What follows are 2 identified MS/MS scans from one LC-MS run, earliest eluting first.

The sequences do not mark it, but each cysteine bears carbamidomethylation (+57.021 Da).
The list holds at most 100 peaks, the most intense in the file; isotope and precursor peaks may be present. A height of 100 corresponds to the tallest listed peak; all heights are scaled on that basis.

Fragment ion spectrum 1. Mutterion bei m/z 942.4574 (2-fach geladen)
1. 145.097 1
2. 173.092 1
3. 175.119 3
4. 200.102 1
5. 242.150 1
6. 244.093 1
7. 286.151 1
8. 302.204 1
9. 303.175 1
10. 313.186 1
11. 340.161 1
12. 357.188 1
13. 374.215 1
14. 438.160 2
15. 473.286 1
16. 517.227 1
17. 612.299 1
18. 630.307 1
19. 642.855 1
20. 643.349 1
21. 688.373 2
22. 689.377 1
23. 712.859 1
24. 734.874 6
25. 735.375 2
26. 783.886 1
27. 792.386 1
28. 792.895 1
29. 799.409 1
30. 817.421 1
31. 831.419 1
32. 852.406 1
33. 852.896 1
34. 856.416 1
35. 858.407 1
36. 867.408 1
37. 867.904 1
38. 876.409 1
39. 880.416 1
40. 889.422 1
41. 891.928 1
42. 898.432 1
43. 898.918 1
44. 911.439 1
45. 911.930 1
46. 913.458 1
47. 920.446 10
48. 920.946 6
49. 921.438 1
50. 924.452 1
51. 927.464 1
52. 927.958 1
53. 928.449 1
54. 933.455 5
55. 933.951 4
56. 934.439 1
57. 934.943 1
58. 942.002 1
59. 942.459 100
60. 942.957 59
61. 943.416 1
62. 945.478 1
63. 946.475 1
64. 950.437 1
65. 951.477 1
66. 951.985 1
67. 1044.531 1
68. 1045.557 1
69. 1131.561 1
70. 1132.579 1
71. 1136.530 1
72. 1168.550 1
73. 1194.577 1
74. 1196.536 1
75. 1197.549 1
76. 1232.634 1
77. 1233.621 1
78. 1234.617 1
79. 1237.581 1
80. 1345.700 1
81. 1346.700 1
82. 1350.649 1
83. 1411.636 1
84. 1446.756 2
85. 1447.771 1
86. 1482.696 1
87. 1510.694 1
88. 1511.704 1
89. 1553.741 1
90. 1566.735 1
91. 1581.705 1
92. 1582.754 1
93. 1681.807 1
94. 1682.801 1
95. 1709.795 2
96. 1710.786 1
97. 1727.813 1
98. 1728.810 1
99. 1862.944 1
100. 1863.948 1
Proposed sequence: TAQDTLTSVQESQVAQR with a sodium ion in place of a proton (+21.982 Da); the site is not settled
Probability: 90%
Fragment ions: 175.12 is y1 | 303.18 is y2 | 374.22 is y3 | 473.29 is y4 | 688.37 is y6 | 817.42 is y7 | 945.48 is y8 | 1044.53 is y9 | 1131.56 is y10 | 1232.63 is y11 | 1345.70 is y12 | 1446.76 is y13 | 792.39 is y14(2+) | 856.42 is y15(2+) | 891.93 is y16(2+) | 173.09 is b2 | 438.16 is b4 | 1196.54 is b11 | 1411.64 is b13 | 1510.69 is b14 | 1581.71 is b15 | 1709.80 is b16 | 286.15 is y2-17 | 357.19 is y3-17 | 799.41 is y7-18 | 927.46 is y8-18 | 1566.74 is y14-17 | 783.89 is y14-17(2+) | 145.10 is a2 | 1168.55 is a11 | 1553.74 is a15 | 1681.81 is a16 | 933.46 is precursor-18(2+) | 942.46 is precursor(2+) | 200.10 is AQ internal | 689.38 is y6 M+1 | 933.95 is precursor-18(2+) M+1 | 942.96 is precursor(2+) M+1 | 946.48 is y8 M+1 | 1197.55 is b11 M+1 | 1346.70 is y12 M+1 | 1447.77 is y13 M+1 | 1511.70 is b14 M+1 | 1682.80 is a16 M+1 | 1710.79 is b16 M+1

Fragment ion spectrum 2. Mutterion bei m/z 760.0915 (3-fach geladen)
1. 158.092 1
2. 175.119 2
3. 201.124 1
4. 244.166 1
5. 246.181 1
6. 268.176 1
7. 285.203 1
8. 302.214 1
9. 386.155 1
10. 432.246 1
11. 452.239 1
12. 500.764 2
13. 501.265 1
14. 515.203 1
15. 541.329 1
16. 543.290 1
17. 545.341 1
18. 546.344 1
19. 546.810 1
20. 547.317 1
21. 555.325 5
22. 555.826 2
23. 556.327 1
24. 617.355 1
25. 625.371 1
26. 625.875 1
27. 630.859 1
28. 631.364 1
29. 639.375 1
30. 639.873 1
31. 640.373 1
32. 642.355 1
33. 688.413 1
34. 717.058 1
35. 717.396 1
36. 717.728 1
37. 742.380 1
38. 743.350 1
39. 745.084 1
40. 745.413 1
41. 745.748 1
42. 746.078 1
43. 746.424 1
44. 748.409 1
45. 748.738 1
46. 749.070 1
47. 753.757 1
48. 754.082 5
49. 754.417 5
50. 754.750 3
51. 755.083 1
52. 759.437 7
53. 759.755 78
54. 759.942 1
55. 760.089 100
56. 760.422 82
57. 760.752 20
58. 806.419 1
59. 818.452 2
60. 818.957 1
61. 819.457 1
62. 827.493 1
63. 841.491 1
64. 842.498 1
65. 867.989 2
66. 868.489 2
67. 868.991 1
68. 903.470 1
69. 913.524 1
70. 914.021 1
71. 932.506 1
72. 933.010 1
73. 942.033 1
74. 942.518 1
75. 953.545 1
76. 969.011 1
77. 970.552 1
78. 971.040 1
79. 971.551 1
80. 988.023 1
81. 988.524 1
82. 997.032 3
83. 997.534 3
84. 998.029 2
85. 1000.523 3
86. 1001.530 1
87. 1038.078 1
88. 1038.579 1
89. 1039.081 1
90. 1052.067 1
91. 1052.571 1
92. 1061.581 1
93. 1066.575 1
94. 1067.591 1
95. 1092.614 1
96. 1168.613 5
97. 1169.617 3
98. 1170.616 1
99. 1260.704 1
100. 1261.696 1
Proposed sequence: KREEVPTLRPAPPPISGGGYR selected as M+1
Probability: 99%
Fragment ions: 175.12 is y1 | 806.42 is y8 | 903.47 is y9 | 452.24 is y9(2+) | 1000.52 is y10 | 500.76 is y10(2+) | 1168.61 is y12 | 818.45 is y16(2+) | 867.99 is y17(2+) | 932.51 is y18(2+) | 997.03 is y19(2+) | 717.06 is y20(3+) | 285.20 is b2 | 543.29 is b4 | 642.36 is b5 | 953.55 is b8 | 555.33 is b9(2+) | 639.38 is b11(2+) | 841.49 is b15(2+) | 913.52 is b17(2+) | 942.03 is b18(2+) | 970.55 is b19(2+) | 1052.07 is b20(2+) | 158.09 is y1-17 | 988.02 is y19-18(2+) | 988.52 is y19-17(2+) | 1066.58 is y20-17(2+) | 268.18 is b2-17 | 1092.61 is b9-17 | 546.81 is b9-17(2+) | 1260.70 is b11-17 | 630.86 is b11-17(2+) | 753.76 is precursor-18(3+) | 754.08 is precursor-17(3+) | 759.76 is precursor(3+) | 201.12 is IS internal | 501.27 is y10(2+) M+1 | 547.32 is b9-17(2+) M+1 | 555.83 is b9(2+) M+1 | 556.33 is b9(2+) M+2 | 631.36 is b11-17(2+) M+1 | 639.87 is b11(2+) M+1 | 640.37 is b11(2+) M+2 | 717.40 is y20(3+) M+1 | 717.73 is y20(3+) M+2 | 754.42 is precursor-17(3+) M+1 | 754.75 is precursor-17(3+) M+2 | 755.08 is precursor-17(3+) M+3 | 760.09 is precursor(3+) M+1 | 760.42 is precursor(3+) M+2 | 760.75 is precursor(3+) M+3 | 818.96 is y16(2+) M+1 | 819.46 is y16(2+) M+2 | 868.49 is y17(2+) M+1 | 868.99 is y17(2+) M+2 | 914.02 is b17(2+) M+1 | 933.01 is y18(2+) M+1 | 997.53 is y19(2+) M+1 | 998.03 is y19(2+) M+2 | 1001.53 is y10 M+1 | 1052.57 is b20(2+) M+1 | 1169.62 is y12 M+1 | 1170.62 is y12 M+2 | 1261.70 is b11-17 M+1

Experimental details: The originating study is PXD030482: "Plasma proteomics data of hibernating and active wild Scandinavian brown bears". The sample material stems from Ursus arctos arctos. EDTA plasma denatured with deoxycholate, reduced, alkylated, 50K MWCO filtration, permeate trypsin digested, StageTip desalted; nanoLC (C18, 60 min gradient) Q Exactive HF, data-dependent top-20 HCD, positive mode. Sample conditions: material: blood plasma (EDTA); extract: 50K MWCO filter permeate. The proteins underwent trypsin digestion. Tandem mass spectra were obtained on Q Exactive HF by means of HCD fragmentation.